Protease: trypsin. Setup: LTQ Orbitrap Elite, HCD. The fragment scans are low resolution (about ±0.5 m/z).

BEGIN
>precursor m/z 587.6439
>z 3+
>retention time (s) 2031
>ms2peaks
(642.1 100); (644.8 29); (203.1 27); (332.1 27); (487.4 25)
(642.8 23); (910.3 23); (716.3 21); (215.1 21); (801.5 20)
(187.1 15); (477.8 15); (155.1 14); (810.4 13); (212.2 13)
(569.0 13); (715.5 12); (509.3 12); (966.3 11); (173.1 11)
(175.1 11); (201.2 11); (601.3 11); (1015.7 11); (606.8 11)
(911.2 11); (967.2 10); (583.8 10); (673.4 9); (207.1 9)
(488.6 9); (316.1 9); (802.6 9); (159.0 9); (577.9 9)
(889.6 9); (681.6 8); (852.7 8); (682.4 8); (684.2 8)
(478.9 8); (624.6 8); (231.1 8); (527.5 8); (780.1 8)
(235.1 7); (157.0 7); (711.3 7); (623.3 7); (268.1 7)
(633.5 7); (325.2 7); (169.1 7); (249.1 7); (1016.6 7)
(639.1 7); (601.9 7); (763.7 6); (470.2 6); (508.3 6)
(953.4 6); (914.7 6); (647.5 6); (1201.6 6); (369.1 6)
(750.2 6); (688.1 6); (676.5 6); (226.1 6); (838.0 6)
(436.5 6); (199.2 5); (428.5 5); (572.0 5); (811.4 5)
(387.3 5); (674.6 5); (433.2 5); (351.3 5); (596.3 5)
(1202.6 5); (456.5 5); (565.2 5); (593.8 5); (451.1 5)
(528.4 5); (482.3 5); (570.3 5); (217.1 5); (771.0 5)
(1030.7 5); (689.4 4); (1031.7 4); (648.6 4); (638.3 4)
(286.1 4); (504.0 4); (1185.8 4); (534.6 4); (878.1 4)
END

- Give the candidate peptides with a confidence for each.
  1. SDEFPGITIQSVPSRK	high

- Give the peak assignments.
  y4 = 487.4, y6 = 673.4, y7 = 801.5, y9 = 1015.7, y9(2+) = 508.3, y11 = 1185.8, y12(2+) = 642.1, y13(2+) = 715.5, y14(2+) = 780.1, b2 = 203.1, b3 = 332.1, a2 = 175.1, y6 13C = 674.6, y7 13C = 802.6, y9 13C = 1016.6

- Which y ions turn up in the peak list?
  y4, y6, y7, y9, y11, y12, y13 and y14.

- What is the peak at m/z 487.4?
  The peak at m/z 487.4 comes from y4, that is, the last 4 residues (PSRK), charge 1+.